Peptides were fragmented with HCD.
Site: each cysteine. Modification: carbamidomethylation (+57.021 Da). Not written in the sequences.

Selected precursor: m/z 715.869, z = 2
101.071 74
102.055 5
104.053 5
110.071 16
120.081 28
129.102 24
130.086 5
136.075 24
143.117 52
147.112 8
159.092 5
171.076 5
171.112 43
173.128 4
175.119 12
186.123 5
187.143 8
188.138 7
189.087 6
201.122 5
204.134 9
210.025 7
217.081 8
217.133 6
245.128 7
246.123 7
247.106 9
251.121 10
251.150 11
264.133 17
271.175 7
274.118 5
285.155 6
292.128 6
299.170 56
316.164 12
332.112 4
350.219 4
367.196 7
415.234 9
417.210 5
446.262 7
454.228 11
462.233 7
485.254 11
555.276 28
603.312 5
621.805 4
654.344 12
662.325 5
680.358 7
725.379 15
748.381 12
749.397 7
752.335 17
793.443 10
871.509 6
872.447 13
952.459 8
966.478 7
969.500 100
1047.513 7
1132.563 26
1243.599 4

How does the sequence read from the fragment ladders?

With a charge of 2+, the precursor at m/z 715.869 amounts to 1429.723 Da as a neutral molecule.

y ions in order from the C-terminus, measured from water plus a proton (19.018):
y1 147.112: +128.094 = K
y2 204.134: +57.022 = G
y3 367.196: +163.062 = Y
y4 454.228: +87.032 = S
y5 555.276: +101.048 = T
y6 654.344: +99.068 = V
y7 725.379: +71.035 = A
y8 872.447: +147.068 = F
y9 969.500: +97.053 = P
y10 1132.563: +163.063 = Y
Between the last y ion and the whole peptide (MH+): 298.17 = a gap, left open

Take a proton (1.007) as the start and read the b series from the N-terminus:
b2 171.112: +170.105 = a mass that would fit A + V, or G + L/I
b3 299.170: +128.058 = Q
b4 462.233: +163.063 = Y

Partial sequence: {170.105}QYPFAVTSYGK.

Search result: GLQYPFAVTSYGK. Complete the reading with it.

GL accounts for the 170.105 gap (calc. 170.106).
Peptide mass: 1429.724 Da (calculated).

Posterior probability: 99%
Labelled peaks:
imm. Q: 101.071
imm. F: 120.081
y1-H2O: 129.102
y1-NH3: 130.086
imm. Y: 136.075
a2: 143.117
y1: 147.112
int. TS-H2O: 171.076
b2: 171.112
int. VT-CO: 173.128
y2-H2O: 186.123
int. TS: 189.087
int. VT: 201.122
y2: 204.134
int. PF-CO: 217.133
int. PF: 245.128
int. QY-CO: 264.133
a3: 271.175
int. QY: 292.128
b3: 299.170
int. PFA: 316.164
y3: 367.196
int. PFAV: 415.234
y4: 454.228
b4: 462.233
y9²⁺: 485.254
y5: 555.276
int. PFAVTS: 603.312
y11-H2O²⁺: 621.805
y6: 654.344
y7: 725.379
y8: 872.447
y9: 969.500
b10-NH3: 1047.513
y10: 1132.563
y11-NH3: 1243.599